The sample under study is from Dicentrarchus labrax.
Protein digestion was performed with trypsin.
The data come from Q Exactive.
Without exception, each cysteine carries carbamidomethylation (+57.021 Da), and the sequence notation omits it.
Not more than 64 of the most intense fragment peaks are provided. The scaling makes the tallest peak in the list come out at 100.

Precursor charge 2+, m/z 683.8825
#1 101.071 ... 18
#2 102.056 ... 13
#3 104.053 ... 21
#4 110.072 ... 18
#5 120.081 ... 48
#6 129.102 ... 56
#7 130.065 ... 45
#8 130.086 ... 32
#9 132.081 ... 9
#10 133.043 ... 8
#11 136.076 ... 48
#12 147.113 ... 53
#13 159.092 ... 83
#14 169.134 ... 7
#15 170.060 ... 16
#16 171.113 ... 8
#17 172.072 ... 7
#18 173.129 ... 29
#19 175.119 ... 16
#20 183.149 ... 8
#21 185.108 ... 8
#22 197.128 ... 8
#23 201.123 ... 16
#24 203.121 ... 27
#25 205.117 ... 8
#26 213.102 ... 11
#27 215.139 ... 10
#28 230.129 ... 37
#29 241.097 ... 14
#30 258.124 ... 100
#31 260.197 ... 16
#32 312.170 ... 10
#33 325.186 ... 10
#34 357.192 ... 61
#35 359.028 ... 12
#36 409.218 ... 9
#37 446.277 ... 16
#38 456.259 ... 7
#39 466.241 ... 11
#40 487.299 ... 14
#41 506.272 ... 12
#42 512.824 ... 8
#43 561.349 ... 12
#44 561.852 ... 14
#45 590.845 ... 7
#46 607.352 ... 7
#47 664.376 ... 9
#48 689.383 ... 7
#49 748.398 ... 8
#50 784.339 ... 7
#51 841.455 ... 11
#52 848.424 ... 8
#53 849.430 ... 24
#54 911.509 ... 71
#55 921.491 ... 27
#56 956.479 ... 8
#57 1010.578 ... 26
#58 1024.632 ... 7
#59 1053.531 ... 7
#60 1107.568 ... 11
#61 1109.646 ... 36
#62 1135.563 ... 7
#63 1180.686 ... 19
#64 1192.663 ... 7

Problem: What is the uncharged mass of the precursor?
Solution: Evaluating 2 × (m/z − 1.00728) gives 1365.750 Da.

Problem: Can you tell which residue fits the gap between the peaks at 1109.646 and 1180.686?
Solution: Gap 71.040: alanine (A), residue mass 71.037.

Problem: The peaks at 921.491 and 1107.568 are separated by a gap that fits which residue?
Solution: The two peaks differ by 186.077; this matches tryptophan (W), residue mass 186.079.

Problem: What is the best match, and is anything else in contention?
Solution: WAVVPRPDWLK
Estimated confidence: almost certain

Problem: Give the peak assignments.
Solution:
129.102	y1-H2O
130.086	y1-NH3
147.113	y1
159.092	imm(W)
169.134	int. VP-CO
171.113	int. AV
197.128	int. VP
230.129	a2
258.124	b2
260.197	y2
357.192	b3
446.277	y3
456.259	b4
466.241	int. PRPD
590.845	y10(2+)
911.509	y7
921.491	b8
1010.578	y8
1107.568	b9
1109.646	y9
1180.686	y10

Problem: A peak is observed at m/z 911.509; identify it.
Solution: The identity of the m/z 911.509 peak is y7: the last 7 residues (PRPDWLK), charge 1+.

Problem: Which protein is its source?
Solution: Dipeptidyl peptidase 2 (dpp7, A0A8C4DQM6), residues 397 to 407.

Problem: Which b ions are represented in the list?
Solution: b2, b3, b4, b8 and b9.

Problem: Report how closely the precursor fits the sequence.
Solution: Theory gives m/z 683.8851; the error is then -3.9 ppm.